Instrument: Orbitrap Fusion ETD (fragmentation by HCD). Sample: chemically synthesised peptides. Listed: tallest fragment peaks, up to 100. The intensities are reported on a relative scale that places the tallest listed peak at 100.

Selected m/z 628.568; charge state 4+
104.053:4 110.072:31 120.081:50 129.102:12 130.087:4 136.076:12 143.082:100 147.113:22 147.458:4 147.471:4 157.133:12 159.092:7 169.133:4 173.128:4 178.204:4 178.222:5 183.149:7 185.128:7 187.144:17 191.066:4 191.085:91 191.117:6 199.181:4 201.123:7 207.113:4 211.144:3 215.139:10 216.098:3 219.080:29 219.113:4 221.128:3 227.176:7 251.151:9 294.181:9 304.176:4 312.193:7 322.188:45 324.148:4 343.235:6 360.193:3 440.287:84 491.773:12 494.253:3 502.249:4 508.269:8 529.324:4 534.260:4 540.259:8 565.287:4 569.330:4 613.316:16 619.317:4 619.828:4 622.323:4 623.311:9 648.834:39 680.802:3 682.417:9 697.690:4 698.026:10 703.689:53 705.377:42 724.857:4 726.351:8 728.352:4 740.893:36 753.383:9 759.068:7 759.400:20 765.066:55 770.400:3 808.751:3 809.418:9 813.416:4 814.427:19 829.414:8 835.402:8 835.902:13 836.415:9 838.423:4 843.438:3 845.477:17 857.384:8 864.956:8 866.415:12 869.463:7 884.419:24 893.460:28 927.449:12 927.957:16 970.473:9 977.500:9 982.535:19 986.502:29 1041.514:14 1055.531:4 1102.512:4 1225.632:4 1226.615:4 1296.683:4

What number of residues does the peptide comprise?
Its length is 22 residues.

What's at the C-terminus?
Lysine, K.

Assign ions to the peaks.
  147.113 y1 +K
  343.235 y3 +PV
  440.287 y4 +P
  569.330 y5 +E
  682.417 y6 +L
  845.477 y7 +Y
  982.535 y8 +H
  491.773 y8(2+)
  1225.632 y10 +NE
  613.316 y10(2+)
  648.834 y11(2+) +A
  705.377 y12(2+) +L
  740.893 y13(2+) +A
  814.427 y14(2+) +F
  864.956 y15(2+) +T
  893.460 y16(2+) +G
  986.502 y17(2+) +W
  703.689 y18(3+) +H
  765.066 y20(3+) +AI
  808.751 y21(3+) +M
  219.080 b2 +SM
  540.259 b5 +AIH
  884.419 b8 +WGT
  1102.512 b10 +FA
  129.102 y1-H2O
  130.087 y1-NH3
  977.500 y17-H2O(2+)
  191.085 a2
  157.133 int. AI-CO
  185.128 int. AI
  191.117 int. FA-CO
  219.113 int. FA
  251.151 int. IH
  294.181 int. PPV
  322.188 int. AIH
  324.148 int. HW
  494.253 int. IHWG
  508.269 int. AIHW
  104.053 imm. M
  110.072 imm. H
  120.081 imm. F
  136.076 imm. Y
  159.092 imm. W
  1226.615 y10 M+1

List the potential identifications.
SMAIHWGTFALANEHYLEPPVK, probability 99%

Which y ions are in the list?
y1, y3, y4, y5, y6, y7, y8, y10, y11, y12, y13, y14, y15, y16, y17, y18, y20 and y21.

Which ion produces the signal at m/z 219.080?
For m/z 219.080, the assignment is b2: the first 2 residues (SM), charge 1+.

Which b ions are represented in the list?
b2, b5, b8 and b10.